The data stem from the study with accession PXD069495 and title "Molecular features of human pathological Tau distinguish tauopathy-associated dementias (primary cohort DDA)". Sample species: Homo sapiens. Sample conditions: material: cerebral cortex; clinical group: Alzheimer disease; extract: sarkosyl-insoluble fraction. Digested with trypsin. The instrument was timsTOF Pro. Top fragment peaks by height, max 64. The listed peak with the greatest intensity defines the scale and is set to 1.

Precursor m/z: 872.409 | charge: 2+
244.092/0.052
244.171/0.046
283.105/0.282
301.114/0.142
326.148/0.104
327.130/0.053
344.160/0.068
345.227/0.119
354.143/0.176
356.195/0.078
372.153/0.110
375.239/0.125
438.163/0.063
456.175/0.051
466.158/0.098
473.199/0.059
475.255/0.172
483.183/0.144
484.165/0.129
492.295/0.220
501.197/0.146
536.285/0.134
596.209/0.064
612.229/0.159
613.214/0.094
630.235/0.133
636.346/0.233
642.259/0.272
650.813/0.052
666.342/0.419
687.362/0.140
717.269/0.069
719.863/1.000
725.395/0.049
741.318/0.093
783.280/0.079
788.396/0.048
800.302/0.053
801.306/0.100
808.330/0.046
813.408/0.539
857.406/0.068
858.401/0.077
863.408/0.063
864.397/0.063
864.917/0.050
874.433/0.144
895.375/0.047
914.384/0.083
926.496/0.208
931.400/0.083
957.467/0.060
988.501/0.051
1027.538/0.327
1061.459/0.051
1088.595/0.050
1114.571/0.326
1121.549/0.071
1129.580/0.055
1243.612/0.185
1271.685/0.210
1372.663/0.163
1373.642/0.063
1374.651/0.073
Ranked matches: {"EGNAEESTLFC[Propionamide]FAVR": 0.99}
Calculated monoisotopic mass: 1742.7934 Da
Backbone bonds with an ion: 10 of 14
Peptide ends: one end was not made by the enzyme
Order taken from the database: E1-N3, A13-R15
Peak labels:
244.092/0.052 <unassigned>
244.171/0.046 <unassigned>
283.105/0.282 <b3-H2O>
301.114/0.142 <b3>
326.148/0.104 <unassigned>
327.130/0.053 <unassigned>
344.160/0.068 <a4>
345.227/0.119 <y3>
354.143/0.176 <b4-H2O>
356.195/0.078 <unassigned>
372.153/0.110 <b4>
375.239/0.125 <unassigned>
438.163/0.063 <unassigned>
456.175/0.051 <unassigned>
466.158/0.098 <unassigned>
473.199/0.059 <a5>
475.255/0.172 <unassigned>
483.183/0.144 <b5-H2O>
484.165/0.129 <b5-NH3>
492.295/0.220 <y4>
501.197/0.146 <b5>
536.285/0.134 <unassigned>
596.209/0.064 <unassigned>
612.229/0.159 <b6-H2O>
613.214/0.094 <b6-NH3>
630.235/0.133 <b6>
636.346/0.233 <unassigned>
642.259/0.272 <unassigned>
650.813/0.052 <unassigned>
666.342/0.419 <y5>
687.362/0.140 <unassigned>
717.269/0.069 <b7>
719.863/1.000 <unassigned>
725.395/0.049 <unassigned>
741.318/0.093 <unassigned>
783.280/0.079 <unassigned>
788.396/0.048 <unassigned>
800.302/0.053 <b8-H2O>
801.306/0.100 <unassigned>
808.330/0.046 <unassigned>
813.408/0.539 <y6>
857.406/0.068 <unassigned>
858.401/0.077 <unassigned>
863.408/0.063 <precursor-H2O++>
864.397/0.063 <unassigned>
864.917/0.050 <unassigned>
874.433/0.144 <unassigned>
895.375/0.047 <unassigned>
914.384/0.083 <b9-NH3>
926.496/0.208 <y7>
931.400/0.083 <b9>
957.467/0.060 <unassigned>
988.501/0.051 <unassigned>
1027.538/0.327 <y8>
1061.459/0.051 <b10-NH3>
1088.595/0.050 <unassigned>
1114.571/0.326 <y9>
1121.549/0.071 <unassigned>
1129.580/0.055 <unassigned>
1243.612/0.185 <y10>
1271.685/0.210 <unassigned>
1372.663/0.163 <y11>
1373.642/0.063 <unassigned>
1374.651/0.073 <unassigned>